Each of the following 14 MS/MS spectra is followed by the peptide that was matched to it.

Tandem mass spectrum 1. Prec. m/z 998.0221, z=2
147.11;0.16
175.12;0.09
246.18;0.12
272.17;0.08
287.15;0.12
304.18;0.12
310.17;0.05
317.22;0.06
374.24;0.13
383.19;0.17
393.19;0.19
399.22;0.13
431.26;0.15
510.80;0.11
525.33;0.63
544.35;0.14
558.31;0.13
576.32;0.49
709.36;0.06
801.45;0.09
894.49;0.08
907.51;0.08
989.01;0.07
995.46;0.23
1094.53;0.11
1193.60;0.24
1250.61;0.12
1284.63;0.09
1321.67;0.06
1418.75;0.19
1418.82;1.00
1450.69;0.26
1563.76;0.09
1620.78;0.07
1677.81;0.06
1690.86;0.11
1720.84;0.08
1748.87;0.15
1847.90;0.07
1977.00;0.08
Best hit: GLKDFIAPQGM(+15.99)FEDLGLK (prob. 90%)
Modified residues: oxidation on M11
Chemical formula: C91H143N21O27S
Fragment ions:
147.11: y1
317.22: y3
1250.61: y11
1321.67: b12
1450.69: b13
709.36: y13-NH3^2
989.01: prec-H2O^2

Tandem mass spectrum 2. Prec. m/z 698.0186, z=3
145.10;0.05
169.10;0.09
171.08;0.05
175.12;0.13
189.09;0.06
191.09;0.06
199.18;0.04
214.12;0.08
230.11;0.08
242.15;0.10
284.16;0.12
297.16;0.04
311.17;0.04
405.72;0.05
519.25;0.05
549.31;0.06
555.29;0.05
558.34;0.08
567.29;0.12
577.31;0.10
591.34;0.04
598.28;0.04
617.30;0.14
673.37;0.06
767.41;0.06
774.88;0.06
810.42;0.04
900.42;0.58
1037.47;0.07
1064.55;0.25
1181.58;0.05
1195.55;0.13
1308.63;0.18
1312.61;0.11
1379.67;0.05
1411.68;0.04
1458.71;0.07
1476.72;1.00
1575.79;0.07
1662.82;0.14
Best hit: STLQSVPALGTHPADGSNPSR (prob. 99%)
Modified residues: none
Chemical formula: C87H142N28O32
Fragment ions:
175.12: y1
617.30: y6
900.42: y9
1037.47: y10
519.25: y10^2
1195.55: y12
598.28: y12^2
1308.63: y13
1379.67: y14
1476.72: y15
1575.79: y16
1662.82: y17
189.09: b2
810.42: b17^2
171.08: b2-H2O
284.16: b3-H2O
1458.71: b15-NH3
169.10: PA internal
242.15: LQ internal
577.31: PALGTH internal

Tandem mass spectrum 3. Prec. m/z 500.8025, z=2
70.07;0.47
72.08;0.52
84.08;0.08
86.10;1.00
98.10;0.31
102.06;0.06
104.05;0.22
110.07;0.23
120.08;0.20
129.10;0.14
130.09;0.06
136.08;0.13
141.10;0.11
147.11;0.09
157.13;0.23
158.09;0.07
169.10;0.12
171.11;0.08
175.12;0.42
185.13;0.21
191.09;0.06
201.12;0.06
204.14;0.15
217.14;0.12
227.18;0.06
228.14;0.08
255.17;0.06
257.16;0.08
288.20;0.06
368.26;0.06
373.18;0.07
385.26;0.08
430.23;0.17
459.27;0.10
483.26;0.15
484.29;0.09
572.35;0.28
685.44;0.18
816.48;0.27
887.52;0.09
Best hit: LAMILQGVR (prob. 99%)
Modified residues: none
Chemical formula: C44H81N13O11S
Fragment ions:
175.12: y1
459.27: y4
572.35: y5
685.44: y6
816.48: y7
887.52: y8
185.13: b2
158.09: y1-NH3
257.16: y2-NH3
157.13: a2
227.18: IL internal
72.08: imm(V)
86.10: imm(L/I)
104.05: imm(M)

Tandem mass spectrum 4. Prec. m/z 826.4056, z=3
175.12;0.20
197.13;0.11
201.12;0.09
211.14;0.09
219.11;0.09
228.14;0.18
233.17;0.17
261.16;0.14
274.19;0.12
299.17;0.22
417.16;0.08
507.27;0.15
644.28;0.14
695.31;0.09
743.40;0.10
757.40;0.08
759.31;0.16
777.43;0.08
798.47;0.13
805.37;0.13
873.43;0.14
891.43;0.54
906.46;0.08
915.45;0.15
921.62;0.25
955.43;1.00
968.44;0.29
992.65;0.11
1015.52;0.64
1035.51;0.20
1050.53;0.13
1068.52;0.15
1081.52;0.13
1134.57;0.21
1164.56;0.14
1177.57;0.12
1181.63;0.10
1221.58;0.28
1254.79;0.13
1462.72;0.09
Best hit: FLASDEAAYITGAVIPVDGGLGM(+15.99)GH (prob. 90%)
Modified residues: oxidation on M23
Chemical formula: C110H169N27O36S
Fragment ions:
417.16: y4
644.28: y7
759.31: y8
955.43: y10
1068.52: y11
261.16: b2
805.37: b8
968.44: b9
1081.52: b10
695.31: y8-CH4SO
891.43: y10-CH4SO
1164.56: b11-H2O
1221.58: b12-H2O
233.17: a2
228.14: GAV internal

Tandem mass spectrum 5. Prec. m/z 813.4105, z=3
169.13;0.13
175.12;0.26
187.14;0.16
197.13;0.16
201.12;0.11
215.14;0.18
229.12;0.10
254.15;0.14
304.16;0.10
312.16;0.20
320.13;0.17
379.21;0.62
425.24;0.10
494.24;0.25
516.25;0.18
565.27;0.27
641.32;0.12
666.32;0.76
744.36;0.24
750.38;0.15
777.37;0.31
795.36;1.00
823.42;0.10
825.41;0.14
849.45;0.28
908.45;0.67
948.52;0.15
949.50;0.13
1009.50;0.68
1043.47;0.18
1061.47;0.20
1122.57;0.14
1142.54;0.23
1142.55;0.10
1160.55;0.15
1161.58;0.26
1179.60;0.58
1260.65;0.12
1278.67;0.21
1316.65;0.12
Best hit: FGDPVDLTDTVVGLTLETADFGR (prob. 99%)
Modified residues: none
Chemical formula: C108H168N26O38
Fragment ions:
175.12: y1
379.21: y3
494.24: y4
565.27: y5
666.32: y6
795.36: y7
908.45: y8
1009.50: y9
1122.57: y10
1179.60: y11
1278.67: y12
320.13: b3
516.25: b5
744.36: b7
1061.47: b10
1160.55: b11
1316.65: b13
1043.47: b10-H2O
1142.54: b11-H2O
169.13: PV-CO internal
187.14: LT-CO internal
197.13: PV internal
201.12: TV internal
215.14: LT internal
229.12: DL internal
312.16: DPV internal
425.24: PVDL internal
641.32: PVDLTD internal

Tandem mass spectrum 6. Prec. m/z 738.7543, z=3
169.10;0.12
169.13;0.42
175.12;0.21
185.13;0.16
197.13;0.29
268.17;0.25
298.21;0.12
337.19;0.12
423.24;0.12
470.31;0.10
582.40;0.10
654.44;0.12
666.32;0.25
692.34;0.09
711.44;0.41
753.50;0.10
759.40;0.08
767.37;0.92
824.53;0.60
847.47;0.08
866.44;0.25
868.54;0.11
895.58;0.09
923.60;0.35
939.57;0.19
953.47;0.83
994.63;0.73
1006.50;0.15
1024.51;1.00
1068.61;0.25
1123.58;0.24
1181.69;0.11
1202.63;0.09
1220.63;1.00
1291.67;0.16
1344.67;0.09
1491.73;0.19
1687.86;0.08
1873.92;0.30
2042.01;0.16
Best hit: KVLAGLELVAPVASVTNEFTR (prob. 99%)
Modified residues: none
Chemical formula: C100H168N26O30
Fragment ions:
175.12: y1
423.24: y3
666.32: y5
767.37: y6
866.44: y7
953.47: y8
1024.51: y9
1123.58: y10
1220.63: y11
1291.67: y12
582.40: b6
711.44: b7
824.53: b8
923.60: b9
994.63: b10
1006.50: y9-H2O
1202.63: y11-H2O
169.10: AP internal
169.13: PV-CO internal
185.13: LA internal
197.13: PV internal
268.17: VAP internal

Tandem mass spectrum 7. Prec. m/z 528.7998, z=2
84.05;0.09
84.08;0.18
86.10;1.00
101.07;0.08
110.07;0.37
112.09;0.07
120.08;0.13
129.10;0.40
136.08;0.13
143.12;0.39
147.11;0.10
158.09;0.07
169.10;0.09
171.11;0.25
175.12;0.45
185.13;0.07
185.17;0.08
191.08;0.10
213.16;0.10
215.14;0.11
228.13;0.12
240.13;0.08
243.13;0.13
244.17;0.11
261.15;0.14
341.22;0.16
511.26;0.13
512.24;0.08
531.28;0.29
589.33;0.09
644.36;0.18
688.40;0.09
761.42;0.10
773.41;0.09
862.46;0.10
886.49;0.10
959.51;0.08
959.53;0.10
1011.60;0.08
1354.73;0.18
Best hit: AVLELPEASK (prob. 99%)
Modified residues: none
Chemical formula: C47H81N11O16
Fragment ions:
147.11: y1
531.28: y5
644.36: y6
773.41: y7
886.49: y8
171.11: b2
129.10: y1-H2O
143.12: a2
84.05: imm(E-H2O)
84.08: imm(K-NH3)
86.10: imm(L/I)

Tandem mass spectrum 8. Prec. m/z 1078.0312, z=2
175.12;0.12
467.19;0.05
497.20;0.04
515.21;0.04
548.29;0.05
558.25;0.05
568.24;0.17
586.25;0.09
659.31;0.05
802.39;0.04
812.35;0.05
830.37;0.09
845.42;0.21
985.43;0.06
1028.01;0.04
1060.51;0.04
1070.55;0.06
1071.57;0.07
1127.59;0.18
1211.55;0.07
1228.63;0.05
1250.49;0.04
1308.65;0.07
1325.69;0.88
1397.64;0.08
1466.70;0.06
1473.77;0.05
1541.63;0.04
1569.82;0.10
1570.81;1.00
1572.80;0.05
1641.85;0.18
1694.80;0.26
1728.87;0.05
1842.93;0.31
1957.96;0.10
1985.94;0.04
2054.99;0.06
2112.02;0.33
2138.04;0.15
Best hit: TPDGGSAPFPTGPKPAEMIER (prob. 90%)
Modified residues: none
Chemical formula: C94H147N25O31S
Fragment ions:
175.12: y1
548.29: y4
845.42: y7
1127.59: y10
1228.63: y11
1325.69: y12
1569.82: y14
515.21: b6
586.25: b7
830.37: b9
497.20: b6-H2O
568.24: b7-H2O
812.35: b9-H2O
558.25: a7

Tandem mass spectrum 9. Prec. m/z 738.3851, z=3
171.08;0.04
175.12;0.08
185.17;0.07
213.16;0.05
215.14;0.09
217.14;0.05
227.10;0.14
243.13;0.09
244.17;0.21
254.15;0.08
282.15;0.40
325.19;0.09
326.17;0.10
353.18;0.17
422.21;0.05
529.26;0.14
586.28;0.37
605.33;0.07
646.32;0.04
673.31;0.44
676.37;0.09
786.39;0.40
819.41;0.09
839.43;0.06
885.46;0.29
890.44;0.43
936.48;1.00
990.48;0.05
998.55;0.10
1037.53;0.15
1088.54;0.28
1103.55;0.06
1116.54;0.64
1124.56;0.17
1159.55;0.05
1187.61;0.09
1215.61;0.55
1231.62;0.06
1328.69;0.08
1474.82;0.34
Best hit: VGLHPDEAAPEVIVISGPC(+57.02)PR (prob. 99%)
Modified residues: carbamidomethylation on C19
Chemical formula: C97H157N27O30S
Fragment ions:
175.12: y1
529.26: y4
586.28: y5
673.31: y6
786.39: y7
885.46: y8
998.55: y9
819.41: b8
890.44: b9
1116.54: b11
1215.61: b12
1328.69: b13
1088.54: a11
1187.61: a12
185.17: VI-CO internal
213.16: VI internal
227.10: PE internal
326.17: PEV internal

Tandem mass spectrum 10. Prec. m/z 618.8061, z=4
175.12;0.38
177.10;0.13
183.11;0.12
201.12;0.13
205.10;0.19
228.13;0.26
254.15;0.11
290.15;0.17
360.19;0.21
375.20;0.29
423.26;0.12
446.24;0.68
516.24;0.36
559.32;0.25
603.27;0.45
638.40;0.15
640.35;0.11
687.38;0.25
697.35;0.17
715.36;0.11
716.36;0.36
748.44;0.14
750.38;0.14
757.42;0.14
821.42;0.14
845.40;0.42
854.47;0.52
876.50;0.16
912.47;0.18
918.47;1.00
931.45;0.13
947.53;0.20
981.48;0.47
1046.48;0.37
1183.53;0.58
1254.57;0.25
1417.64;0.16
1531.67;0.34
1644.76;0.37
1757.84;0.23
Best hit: LSAAGSEVLLNYAHDEDGALAAER (prob. 99%)
Modified residues: none
Chemical formula: C105H166N30O39
Fragment ions:
175.12: y1
375.20: y3
446.24: y4
559.32: y5
687.38: y7
931.45: y9
1046.48: y10
1183.53: y11
1254.57: y12
1417.64: y13
1531.67: y14
1644.76: y15
1757.84: y16
201.12: b2
715.36: b8
183.11: b2-H2O
254.15: b3-H2O
697.35: b8-H2O
228.13: LN internal

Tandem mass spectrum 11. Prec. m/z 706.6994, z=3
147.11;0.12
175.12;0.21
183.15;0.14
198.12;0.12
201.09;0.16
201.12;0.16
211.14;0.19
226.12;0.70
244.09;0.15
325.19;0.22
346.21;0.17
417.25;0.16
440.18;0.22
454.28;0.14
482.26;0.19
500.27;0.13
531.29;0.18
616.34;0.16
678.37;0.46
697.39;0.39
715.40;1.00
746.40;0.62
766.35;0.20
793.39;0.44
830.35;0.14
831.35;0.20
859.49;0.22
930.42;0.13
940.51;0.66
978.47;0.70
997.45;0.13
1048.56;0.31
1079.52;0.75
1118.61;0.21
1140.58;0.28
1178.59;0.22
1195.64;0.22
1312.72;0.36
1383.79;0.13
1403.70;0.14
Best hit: KSPTTTVPQVTGQDFNAAQK (prob. 99%)
Modified residues: none
Chemical formula: C91H148N26O32
Fragment ions:
147.11: y1
346.21: y3
417.25: y4
531.29: y5
678.37: y6
793.39: y7
978.47: y9
1079.52: y10
1178.59: y11
1403.70: y13
616.34: b6
715.40: b7
940.51: b9
198.12: b2-H2O
697.39: b7-H2O
201.12: TV internal
226.12: PQ internal
244.09: QD internal
325.19: VPQ internal
500.27: PTTTV internal

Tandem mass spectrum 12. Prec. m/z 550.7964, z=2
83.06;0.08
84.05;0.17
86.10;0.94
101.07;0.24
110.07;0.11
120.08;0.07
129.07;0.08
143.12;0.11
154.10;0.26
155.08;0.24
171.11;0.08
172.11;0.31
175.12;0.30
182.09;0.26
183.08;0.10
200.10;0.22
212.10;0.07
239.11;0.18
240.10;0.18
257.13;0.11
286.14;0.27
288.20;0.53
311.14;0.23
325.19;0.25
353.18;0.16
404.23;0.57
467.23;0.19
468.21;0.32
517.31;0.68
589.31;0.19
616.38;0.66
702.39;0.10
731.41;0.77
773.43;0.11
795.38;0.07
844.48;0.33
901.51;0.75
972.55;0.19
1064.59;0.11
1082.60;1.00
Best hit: QQAAIWDLR (prob. 99%)
Modified residues: none
Chemical formula: C49H77N15O14
Fragment ions:
175.12: y1
288.20: y2
589.31: y4
702.39: y5
773.43: y6
844.48: y7
257.13: b2
239.11: b2-H2O
240.10: b2-NH3
311.14: b3-NH3
795.38: b7-H2O
101.07: a1
84.05: imm(Q-NH3)
86.10: imm(L/I)

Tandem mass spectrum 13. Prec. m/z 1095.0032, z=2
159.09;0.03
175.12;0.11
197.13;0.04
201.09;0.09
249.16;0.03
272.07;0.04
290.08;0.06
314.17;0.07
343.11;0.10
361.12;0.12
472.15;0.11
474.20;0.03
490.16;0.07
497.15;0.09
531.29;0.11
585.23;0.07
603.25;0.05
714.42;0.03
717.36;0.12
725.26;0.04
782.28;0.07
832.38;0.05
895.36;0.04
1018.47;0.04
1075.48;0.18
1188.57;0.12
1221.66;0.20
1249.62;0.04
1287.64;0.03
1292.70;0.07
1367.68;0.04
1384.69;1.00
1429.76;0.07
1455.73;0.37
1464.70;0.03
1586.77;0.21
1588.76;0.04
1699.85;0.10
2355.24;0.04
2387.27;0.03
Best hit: EC(+57.02)AELMAPVLGWDADQIDR (prob. 99%)
Modified residues: carbamidomethylation on C2
Chemical formula: C93H145N25O32S2
Fragment ions:
175.12: y1
531.29: y4
717.36: y6
832.38: y7
1018.47: y8
1075.48: y9
1188.57: y10
1287.64: y11
1384.69: y12
1455.73: y13
1586.77: y14
1699.85: y15
290.08: b2
361.12: b3
490.16: b4
603.25: b5
272.07: b2-H2O
343.11: b3-H2O
472.15: b4-H2O
585.23: b5-H2O
197.13: PV internal
201.09: AE internal
314.17: AEL internal
474.20: C(+57.02)AEL internal
159.09: imm(W)

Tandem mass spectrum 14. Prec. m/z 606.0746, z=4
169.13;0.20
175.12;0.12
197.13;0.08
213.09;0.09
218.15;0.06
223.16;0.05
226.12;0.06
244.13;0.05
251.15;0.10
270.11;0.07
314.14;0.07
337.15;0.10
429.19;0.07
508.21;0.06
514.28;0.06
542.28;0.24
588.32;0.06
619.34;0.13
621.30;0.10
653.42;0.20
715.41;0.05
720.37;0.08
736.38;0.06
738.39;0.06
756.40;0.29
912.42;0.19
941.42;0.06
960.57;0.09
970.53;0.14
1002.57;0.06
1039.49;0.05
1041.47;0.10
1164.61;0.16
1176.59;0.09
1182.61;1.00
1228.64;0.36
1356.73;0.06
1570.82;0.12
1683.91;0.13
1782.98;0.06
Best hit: QGAPDGLVIVDKPAGFTSHDVVAK (prob. 90%)
Modified residues: none
Chemical formula: C108H173N29O34
Fragment ions:
218.15: y2
1228.64: y12
1356.73: y13
736.38: y14^2
1570.82: y15
1683.91: y16
1782.98: y17
337.15: b4-NH3
508.21: b6-H2O
621.30: b7-H2O
720.37: b8-H2O
588.32: b12-H2O^2
226.12: GAP internal
270.11: PDG internal

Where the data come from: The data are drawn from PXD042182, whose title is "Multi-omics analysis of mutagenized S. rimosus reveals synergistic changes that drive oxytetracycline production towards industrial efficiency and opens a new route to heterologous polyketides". Sampled organism(s): Streptomyces rimosus subsp. rimosus. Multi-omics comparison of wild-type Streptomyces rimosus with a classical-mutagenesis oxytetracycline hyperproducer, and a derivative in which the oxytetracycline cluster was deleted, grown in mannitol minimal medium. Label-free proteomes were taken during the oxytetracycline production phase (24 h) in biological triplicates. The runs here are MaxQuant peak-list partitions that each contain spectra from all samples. Glass-bead lysis in ammonium bicarbonate, trifluoroethanol, DTT/iodoacetamide, trypsin digestion, SepPak cleanup; nanoLC C18 67 min gradient on Q Exactive Plus, data-dependent top 10 HCD; MaxQuant label-free quantification. The protease used was trypsin. Multiply charged fragments may be listed at their singly charged m/z, since the data were charge-deconvoluted.